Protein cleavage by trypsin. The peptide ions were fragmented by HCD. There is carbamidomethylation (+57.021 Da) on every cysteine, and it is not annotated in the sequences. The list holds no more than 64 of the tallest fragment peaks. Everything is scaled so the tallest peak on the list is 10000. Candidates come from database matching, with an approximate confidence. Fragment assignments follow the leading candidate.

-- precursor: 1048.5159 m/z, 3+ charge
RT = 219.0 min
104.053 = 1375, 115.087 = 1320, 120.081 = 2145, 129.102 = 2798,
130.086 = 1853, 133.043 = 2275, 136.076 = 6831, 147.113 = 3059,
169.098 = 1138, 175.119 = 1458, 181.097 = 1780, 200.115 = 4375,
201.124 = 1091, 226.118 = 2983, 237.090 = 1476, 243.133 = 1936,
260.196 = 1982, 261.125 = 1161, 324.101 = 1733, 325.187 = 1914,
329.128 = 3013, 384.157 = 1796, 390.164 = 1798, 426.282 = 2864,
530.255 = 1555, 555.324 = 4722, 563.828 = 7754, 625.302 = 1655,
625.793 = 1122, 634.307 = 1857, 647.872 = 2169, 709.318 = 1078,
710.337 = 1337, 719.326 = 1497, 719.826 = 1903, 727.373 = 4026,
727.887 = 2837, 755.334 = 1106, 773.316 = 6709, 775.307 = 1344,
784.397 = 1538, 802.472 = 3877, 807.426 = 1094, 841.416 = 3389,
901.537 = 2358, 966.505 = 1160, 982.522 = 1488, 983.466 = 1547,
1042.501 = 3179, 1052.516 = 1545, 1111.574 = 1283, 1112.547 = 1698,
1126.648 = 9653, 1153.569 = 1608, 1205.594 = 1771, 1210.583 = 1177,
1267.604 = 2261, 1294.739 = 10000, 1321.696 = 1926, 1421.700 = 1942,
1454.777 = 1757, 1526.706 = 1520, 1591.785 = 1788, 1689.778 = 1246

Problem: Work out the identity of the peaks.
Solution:
147.113  y1
260.196  y2
802.472  y7
901.537  y8
1126.648  y10
563.828  y10++
1294.739  y12
647.872  y12++
1454.777  y13
727.887  y13++
200.115  b1
426.282  b3
555.324  b4
727.373  b6
784.397  b7
841.416  b8
1052.516  b10
1153.569  b11
1210.583  b12
1267.604  b13
634.307  b13++
1526.706  b16
1689.778  b17
129.102  y1-H2O
130.086  y1-NH3
625.302  b13-H2O++
625.793  b13-NH3++
719.326  b15-H2O++
719.826  b15-NH3++
1042.501  parent-H2O+++
169.098  internal PA
226.118  internal PQ
243.133  internal LE
324.101  internal YC
325.187  internal PQV
329.128  internal CPA
104.053  immonium M
133.043  immonium C(cam)
136.076  immonium Y

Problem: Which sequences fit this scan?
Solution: (carb)-RLLEGDGGPNTGGMGAYCPAPQVSNDLLLK
Confidence in the match: 0.99
Next best: none found

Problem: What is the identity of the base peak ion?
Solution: m/z 1294.739 = y12; the last 12 residues (PAPQVSNDLLLK), charge 1+.

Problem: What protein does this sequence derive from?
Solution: Trifunctional purine biosynthetic protein adenosine-3 (GART, P22102), residues 220 to 249.

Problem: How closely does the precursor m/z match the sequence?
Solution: The mass error is +2.6 ppm, as the calculated m/z is 1048.5131.